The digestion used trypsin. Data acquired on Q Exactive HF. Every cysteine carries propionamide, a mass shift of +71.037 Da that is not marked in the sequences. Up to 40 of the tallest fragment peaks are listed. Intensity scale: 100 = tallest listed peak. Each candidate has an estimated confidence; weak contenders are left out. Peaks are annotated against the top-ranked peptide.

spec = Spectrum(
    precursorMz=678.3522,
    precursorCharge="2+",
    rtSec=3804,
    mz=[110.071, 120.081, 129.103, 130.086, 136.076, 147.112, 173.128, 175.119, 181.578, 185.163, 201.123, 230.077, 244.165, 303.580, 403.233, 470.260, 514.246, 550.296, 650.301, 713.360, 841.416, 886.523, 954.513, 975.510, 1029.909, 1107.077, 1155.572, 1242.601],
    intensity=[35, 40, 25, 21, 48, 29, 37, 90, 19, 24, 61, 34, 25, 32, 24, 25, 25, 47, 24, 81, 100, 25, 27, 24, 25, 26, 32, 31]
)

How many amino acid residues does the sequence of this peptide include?
11 residues.

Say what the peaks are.
175.119 y1
403.233 y3
550.296 y4
713.360 y5
841.416 y6
954.513 y7
1155.572 y9
1242.601 y10
201.123 b2
173.128 a2
120.081 imm. F
136.076 imm. Y

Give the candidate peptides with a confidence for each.
  ISSNIQYFLDR (99%)

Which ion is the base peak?
At m/z 841.416 the ion is y6, which denotes the last 6 residues (QYFLDR), charge 1+.